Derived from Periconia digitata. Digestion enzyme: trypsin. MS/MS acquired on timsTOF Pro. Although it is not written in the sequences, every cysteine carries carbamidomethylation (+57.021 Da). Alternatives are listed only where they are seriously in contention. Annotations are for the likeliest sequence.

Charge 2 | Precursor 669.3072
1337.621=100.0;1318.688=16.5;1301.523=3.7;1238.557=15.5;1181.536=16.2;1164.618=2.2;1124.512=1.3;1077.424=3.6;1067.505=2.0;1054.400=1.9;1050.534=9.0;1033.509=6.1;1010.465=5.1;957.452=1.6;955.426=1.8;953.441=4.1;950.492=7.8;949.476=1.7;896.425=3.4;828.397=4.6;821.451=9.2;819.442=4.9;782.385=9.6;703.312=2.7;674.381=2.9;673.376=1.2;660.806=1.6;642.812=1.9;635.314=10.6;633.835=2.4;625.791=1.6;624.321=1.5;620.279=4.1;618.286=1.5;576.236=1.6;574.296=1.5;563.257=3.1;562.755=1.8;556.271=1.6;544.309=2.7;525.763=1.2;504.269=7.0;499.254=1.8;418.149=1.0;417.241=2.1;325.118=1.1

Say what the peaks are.
417.24 -> y3; 504.27 -> y4; 635.31 -> y5; 782.39 -> y6; 896.43 -> y7; 953.44 -> y8; 1010.47 -> y9; 1067.51 -> y10; 1124.51 -> y11; 562.76 -> y11^2; 1181.54 -> y12; 1238.56 -> y13; 703.31 -> b9; 618.29 -> y5-NH3; 660.81 -> parent-NH3^2; 1337.62 -> parent

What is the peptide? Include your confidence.
* VGGGGGGNFMSELR (99%)